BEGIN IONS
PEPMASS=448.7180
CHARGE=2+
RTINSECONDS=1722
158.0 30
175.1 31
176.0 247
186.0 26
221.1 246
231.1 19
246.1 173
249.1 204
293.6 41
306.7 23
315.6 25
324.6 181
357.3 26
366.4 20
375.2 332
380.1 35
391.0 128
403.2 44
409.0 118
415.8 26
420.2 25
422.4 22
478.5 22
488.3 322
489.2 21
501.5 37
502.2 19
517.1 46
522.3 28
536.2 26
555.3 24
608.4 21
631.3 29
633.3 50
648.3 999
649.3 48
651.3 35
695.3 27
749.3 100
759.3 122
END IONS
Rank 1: FTC[Carbamidomethyl]IEAR
Estimated confidence: 99%
Calculated mass: 895.4222 Da | Error: -0.8 ppm | Cleavages seen: 6 of 6 | Observed mass: 895.421 Da
Ions assigned: y1-NH3 (158.0), y1 (175.1), a2 (221.1), b2-H2O (231.1), y2 (246.1), b2 (249.1), y5++ (324.6), y3 (375.2), b3-H2O (391.0), b3 (409.0), y4 (488.3), y4 iso1 (489.2), b4 (522.3), y5-NH3 (631.3), b5-H2O (633.3), y5 (648.3), y5 iso1 (649.3), b5 (651.3), y6 (749.3)

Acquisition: Organisms in this study: Mus musculus and Rattus norvegicus. Conditions of this sample: material: brain membrane fraction; treatment: affinity purification with anti-NRX1-3; method: Orbitrap Elite, CID top10. Proteins were proteolysed with trypsin. Fragment tolerance: 0.5 m/z.